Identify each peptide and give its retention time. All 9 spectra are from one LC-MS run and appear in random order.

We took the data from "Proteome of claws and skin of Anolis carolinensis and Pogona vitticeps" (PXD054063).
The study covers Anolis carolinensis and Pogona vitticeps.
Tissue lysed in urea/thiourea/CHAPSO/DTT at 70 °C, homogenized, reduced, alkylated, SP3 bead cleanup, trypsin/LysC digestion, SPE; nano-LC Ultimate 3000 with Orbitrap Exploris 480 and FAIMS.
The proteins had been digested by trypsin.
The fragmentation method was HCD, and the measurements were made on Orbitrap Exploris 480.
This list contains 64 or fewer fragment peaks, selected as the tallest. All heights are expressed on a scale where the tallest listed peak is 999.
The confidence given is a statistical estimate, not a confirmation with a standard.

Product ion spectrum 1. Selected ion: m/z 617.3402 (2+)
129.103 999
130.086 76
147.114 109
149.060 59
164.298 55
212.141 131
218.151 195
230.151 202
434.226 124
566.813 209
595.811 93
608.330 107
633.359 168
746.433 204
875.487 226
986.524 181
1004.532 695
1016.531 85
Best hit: TKEELAKSEAK
Confidence: firm
Alternatives: n/a
Marked peaks: y1 at 147.114, y2 at 218.151, y4 at 434.226, y6 at 633.359, y8 at 875.487, y9 at 1004.532, y10²⁺ at 566.813, b2 at 230.151, b9 at 1016.531, y1-H2O at 129.103, y1-NH3 at 130.086, y9-H2O at 986.524, b2-H2O at 212.141, p-H2O²⁺ at 608.330
Recorded at 18.2 min

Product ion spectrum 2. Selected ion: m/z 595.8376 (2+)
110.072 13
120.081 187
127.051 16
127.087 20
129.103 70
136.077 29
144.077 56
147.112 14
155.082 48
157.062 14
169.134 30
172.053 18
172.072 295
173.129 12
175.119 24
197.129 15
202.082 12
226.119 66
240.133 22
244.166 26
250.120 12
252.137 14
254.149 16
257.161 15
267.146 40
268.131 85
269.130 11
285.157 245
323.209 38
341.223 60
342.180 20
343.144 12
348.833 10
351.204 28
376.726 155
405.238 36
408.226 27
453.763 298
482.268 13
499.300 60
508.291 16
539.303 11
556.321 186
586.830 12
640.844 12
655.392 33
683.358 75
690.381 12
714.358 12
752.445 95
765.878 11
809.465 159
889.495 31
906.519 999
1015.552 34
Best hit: NGLPGPVGPAGVR
Confidence: firm
Alternatives: n/a
Marked peaks: y1 at 175.119, y5 at 499.300, y6 at 556.321, y7 at 655.392, y8 at 752.445, y8²⁺ at 376.726, y9 at 809.465, y9²⁺ at 405.238, y10 at 906.519, y10²⁺ at 453.763, b2 at 172.072, b3 at 285.157, y10-NH3 at 889.495, b3-H2O at 267.146, b3-NH3 at 268.131, a2 at 144.077, a3 at 257.161, p-H2O²⁺ at 586.830, internal PG-CO at 127.087, internal PG at 155.082, internal PV-CO at 169.134, internal PV at 197.129, internal GPA at 226.119, internal PGP at 252.137, internal GPV at 254.149, internal PGPV at 351.204, internal PGPVG at 408.226
Recorded at 46.4 min

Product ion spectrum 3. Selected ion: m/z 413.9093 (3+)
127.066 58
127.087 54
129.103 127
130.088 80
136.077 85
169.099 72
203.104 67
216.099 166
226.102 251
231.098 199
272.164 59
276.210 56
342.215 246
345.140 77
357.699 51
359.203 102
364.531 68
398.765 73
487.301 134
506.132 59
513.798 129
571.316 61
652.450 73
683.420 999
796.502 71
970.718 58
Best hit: VNTEIPVKSPR
Confidence: firm
Alternatives: n/a
Marked peaks: y3 at 359.203, y4 at 487.301, y6 at 683.420, y6²⁺ at 342.215, y7 at 796.502, y9²⁺ at 513.798, internal TE-CO at 203.104, internal NT at 216.099, internal TE at 231.098, internal NTE at 345.140
Recorded at 29.9 min

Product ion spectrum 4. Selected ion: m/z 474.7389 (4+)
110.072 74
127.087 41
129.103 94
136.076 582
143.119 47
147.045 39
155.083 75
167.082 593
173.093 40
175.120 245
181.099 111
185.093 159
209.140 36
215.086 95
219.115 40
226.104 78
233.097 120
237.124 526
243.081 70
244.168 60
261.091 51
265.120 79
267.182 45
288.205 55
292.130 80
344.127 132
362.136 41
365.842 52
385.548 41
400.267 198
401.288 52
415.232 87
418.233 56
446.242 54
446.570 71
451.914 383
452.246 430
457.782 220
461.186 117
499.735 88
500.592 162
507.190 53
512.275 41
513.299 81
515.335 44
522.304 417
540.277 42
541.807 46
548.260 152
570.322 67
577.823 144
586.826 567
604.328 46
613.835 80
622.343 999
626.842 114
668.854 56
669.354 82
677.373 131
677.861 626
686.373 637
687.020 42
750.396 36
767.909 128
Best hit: EMTYQAEEDRKNILR
Confidence: firm
Alternatives: n/a
Marked peaks: y1 at 175.120, y2 at 288.205, y3 at 401.288, y4 at 515.335, y6²⁺ at 400.267, y6³⁺ at 267.182, y7²⁺ at 457.782, y8²⁺ at 522.304, y9²⁺ at 586.826, y10²⁺ at 622.343, y10³⁺ at 415.232, y11²⁺ at 686.373, y12²⁺ at 767.909, y12³⁺ at 512.275, b2 at 261.091, b3 at 362.136, y8-H2O²⁺ at 513.299, y9-H2O²⁺ at 577.823, y10-NH3²⁺ at 613.835, y11-H2O²⁺ at 677.373, y11-NH3²⁺ at 677.861, b2-H2O at 243.081, b3-H2O at 344.127, b4-H2O at 507.190, a2 at 233.097, internal TY-CO at 237.124, internal TY at 265.120, internal YQ at 292.130, Y immonium at 136.076
Recorded at 33.6 min

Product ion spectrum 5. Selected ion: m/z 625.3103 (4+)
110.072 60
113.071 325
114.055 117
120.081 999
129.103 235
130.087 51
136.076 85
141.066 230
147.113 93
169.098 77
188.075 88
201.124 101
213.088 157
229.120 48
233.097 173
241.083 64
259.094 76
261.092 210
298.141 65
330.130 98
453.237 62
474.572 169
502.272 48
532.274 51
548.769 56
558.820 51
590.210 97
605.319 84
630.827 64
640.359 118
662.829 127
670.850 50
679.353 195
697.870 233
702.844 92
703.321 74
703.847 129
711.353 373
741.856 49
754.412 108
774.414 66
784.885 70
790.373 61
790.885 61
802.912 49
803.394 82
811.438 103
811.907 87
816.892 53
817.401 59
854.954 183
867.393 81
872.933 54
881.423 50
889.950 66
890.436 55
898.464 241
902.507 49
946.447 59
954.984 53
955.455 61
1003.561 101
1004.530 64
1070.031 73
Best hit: MEVDDLSSNIDYLTKNKANAEK
Confidence: firm
Alternatives: n/a
Marked peaks: y1 at 147.113, y5 at 532.274, y7 at 774.414, y8 at 902.507, y9 at 1003.561, y9²⁺ at 502.272, y10²⁺ at 558.820, y11²⁺ at 640.359, y12²⁺ at 697.870, y13²⁺ at 754.412, y14²⁺ at 811.438, y15²⁺ at 854.954, y16²⁺ at 898.464, y19²⁺ at 1070.031, b2 at 261.092, b5 at 590.210, y1-H2O at 129.103, y1-NH3 at 130.087, y14-NH3²⁺ at 802.912, y16-NH3²⁺ at 889.950, a2 at 233.097, internal VDD at 330.130, Y immonium at 136.076
Recorded at 63.1 min

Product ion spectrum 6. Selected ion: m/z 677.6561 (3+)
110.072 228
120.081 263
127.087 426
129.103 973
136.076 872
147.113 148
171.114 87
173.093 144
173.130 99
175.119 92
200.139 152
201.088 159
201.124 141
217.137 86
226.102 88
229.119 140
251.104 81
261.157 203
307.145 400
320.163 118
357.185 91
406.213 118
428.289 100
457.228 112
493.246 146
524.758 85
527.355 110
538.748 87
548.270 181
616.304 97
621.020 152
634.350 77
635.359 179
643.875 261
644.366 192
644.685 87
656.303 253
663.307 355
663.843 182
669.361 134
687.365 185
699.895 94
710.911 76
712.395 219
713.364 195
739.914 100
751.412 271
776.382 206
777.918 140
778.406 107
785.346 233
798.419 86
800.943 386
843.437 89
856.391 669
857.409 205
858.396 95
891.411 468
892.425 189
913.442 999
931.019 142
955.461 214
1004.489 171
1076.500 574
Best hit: NLDRAVEDYVAEYSVC[Carbamidomethyl]K
Confidence: firm
Alternatives: n/a
Marked peaks: y1 at 147.113, y2 at 307.145, y3 at 406.213, y4 at 493.246, y5 at 656.303, y6 at 785.346, y7 at 856.391, y8 at 955.461, b6 at 669.361, b7 at 798.419, b8 at 913.442, b8²⁺ at 457.228, b9 at 1076.500, b9²⁺ at 538.748, y1-H2O at 129.103, a2 at 200.139, Y immonium at 136.076
Recorded at 78.9 min

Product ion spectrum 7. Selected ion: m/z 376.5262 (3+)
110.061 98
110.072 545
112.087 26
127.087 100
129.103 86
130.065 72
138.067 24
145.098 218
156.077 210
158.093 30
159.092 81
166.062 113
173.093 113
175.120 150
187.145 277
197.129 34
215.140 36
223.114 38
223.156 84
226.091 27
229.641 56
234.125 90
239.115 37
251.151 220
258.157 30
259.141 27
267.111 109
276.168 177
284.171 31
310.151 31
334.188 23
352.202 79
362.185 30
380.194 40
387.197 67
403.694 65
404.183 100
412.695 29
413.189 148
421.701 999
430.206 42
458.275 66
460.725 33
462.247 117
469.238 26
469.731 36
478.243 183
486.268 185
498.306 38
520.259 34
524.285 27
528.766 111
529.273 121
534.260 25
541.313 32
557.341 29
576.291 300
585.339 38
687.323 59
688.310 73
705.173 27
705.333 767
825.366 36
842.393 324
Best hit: ATLHENWTR
Confidence: firm
Alternatives: n/a
Marked peaks: y1 at 175.120, y2 at 276.168, y3 at 462.247, y4 at 576.291, y5 at 705.333, y6 at 842.393, y6²⁺ at 421.701, y7²⁺ at 478.243, y8²⁺ at 528.766, b2 at 173.093, y1-NH3 at 158.093, y2-H2O at 258.157, y2-NH3 at 259.141, y3-NH3²⁺ at 223.114, y5-H2O at 687.323, y5-NH3 at 688.310, y6-NH3 at 825.366, y6-H2O²⁺ at 412.695, y6-NH3²⁺ at 413.189, y7-H2O²⁺ at 469.238, y7-NH3²⁺ at 469.731, a2 at 145.098, internal TL-CO at 187.145, internal TL-H2O at 197.129, internal TL at 215.140, internal LH-CO at 223.156, internal HE-CO at 239.115, internal LH at 251.151, internal HE at 267.111, internal TLH-H2O at 334.188, internal TLH at 352.202, internal LHE-H2O at 362.185, internal LHE at 380.194, H immonium at 110.072, R-NH3 immonium at 112.087, W immonium at 159.092, y8²⁺+i at 529.273
Recorded at 28.9 min

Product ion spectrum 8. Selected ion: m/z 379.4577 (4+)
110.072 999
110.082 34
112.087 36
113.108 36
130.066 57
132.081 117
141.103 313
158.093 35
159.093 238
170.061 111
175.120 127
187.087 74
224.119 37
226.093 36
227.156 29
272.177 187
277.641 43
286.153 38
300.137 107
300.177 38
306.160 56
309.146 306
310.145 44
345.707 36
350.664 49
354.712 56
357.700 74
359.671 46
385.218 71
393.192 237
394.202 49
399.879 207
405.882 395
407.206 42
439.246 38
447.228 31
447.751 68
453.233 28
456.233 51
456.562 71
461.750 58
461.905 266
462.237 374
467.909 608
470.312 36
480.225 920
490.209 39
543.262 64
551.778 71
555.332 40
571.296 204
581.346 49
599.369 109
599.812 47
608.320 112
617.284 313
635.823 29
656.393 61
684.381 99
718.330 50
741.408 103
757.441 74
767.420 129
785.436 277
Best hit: LWIRDITHSSMR
Confidence: good
Alternatives: n/a
Marked peaks: y1 at 175.120, y2 at 306.160, y3 at 393.192, y4 at 480.225, y5 at 617.284, y5²⁺ at 309.146, y6 at 718.330, y6²⁺ at 359.671, y9²⁺ at 551.778, y10²⁺ at 608.320, y10³⁺ at 405.882, y11³⁺ at 467.909, b5 at 684.381, y1-NH3 at 158.093, y5-H2O²⁺ at 300.137, y6-H2O²⁺ at 350.664, y7-H2O²⁺ at 407.206, y9-NH3²⁺ at 543.262, y10-NH3²⁺ at 599.812, a2 at 272.177, a5 at 656.393, internal IRD at 385.218, H immonium at 110.072, R-NH3 immonium at 112.087, W immonium at 159.093
Recorded at 51.6 min

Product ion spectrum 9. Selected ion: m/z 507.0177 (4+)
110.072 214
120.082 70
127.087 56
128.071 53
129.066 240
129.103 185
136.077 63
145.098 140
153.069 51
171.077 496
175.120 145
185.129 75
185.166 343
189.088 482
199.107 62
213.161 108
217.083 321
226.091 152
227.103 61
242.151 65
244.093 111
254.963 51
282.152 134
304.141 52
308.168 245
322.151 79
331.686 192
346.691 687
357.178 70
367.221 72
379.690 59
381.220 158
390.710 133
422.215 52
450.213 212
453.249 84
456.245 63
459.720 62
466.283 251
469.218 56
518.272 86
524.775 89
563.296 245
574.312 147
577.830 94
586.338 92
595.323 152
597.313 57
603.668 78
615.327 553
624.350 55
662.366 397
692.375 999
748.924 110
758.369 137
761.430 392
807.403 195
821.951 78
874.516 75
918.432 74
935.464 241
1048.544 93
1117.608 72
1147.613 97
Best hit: TDPSQHLVVIQDPEYKR
Confidence: firm
Alternatives: n/a
Marked peaks: y1 at 175.120, y3 at 466.283, y4 at 595.323, y5 at 692.375, y5²⁺ at 346.691, y6 at 807.403, y7 at 935.464, y8 at 1048.544, y8²⁺ at 524.775, y9 at 1147.613, y9²⁺ at 574.312, y12²⁺ at 748.924, y15³⁺ at 603.668, b2 at 217.083, y7-NH3 at 918.432, y7-NH3²⁺ at 459.720, y10-NH3²⁺ at 615.327, a2 at 189.088, internal LV-CO at 185.166, internal PE-CO at 199.107, internal LV at 213.161, internal PE at 227.103, internal IQ at 242.151, internal QD at 244.093, internal IQD at 357.178, internal PSQH at 450.213, internal VIQD at 456.245, internal PSQHL at 563.296, internal PSQHLV at 662.366, H immonium at 110.072, Y immonium at 136.077
Recorded at 43.4 min